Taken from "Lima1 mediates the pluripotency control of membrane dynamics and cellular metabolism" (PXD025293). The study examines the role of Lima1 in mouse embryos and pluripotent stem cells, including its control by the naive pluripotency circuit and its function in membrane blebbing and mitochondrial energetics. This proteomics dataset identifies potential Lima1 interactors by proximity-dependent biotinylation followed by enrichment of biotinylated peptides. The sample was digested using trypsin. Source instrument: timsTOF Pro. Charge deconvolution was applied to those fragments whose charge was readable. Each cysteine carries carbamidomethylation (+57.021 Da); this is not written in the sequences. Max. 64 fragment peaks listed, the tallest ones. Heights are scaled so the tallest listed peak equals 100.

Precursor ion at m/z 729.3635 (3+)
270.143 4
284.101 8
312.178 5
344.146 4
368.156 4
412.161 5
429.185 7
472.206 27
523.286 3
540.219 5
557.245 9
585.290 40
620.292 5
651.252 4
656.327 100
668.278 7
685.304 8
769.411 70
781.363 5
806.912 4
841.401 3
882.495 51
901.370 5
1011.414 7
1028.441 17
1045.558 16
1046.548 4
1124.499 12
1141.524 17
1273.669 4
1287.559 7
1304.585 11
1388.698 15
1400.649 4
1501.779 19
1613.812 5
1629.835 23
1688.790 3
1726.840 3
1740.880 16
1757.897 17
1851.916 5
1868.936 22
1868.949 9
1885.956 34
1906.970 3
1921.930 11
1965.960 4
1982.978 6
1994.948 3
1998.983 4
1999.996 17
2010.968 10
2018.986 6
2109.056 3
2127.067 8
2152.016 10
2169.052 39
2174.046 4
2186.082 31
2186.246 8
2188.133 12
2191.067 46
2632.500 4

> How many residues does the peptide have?
Number of residues: 17.

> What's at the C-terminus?
Arginine (R)

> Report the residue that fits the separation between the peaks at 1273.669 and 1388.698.
The gap comes to 115.029. The residue that fits is aspartate (D), residue mass 115.027.

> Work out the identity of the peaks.
ion	m/z
b2-NH3	284.101
y2	312.178
internal-LDD	344.146
b3-NH3	412.161
b3	429.185
y3	472.206
y8^2+	523.286
b4-NH3	540.219
b4	557.245
y4	585.290
y5	656.327
b5-NH3	668.278
b5	685.304
y6	769.411
b6-NH3	781.363
y13-NH3^2+	806.912
y7	882.495
b8-NH3	1011.414
b8	1028.441
y8	1045.558
b9-NH3	1124.499
b9	1141.524
y10	1273.669
b10-NH3	1287.559
b10	1304.585
y11	1388.698
b11-NH3	1400.649
y12	1501.779
y13	1629.835
y14-NH3	1740.880
y14	1757.897
y15-NH3	1868.936
y15	1885.956
y16-NH3	1982.978
b16-NH3	1994.948
y16	1999.996
precursor	2186.082

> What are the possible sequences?
WNQQQLDDLYLIAICHR, very high, 99%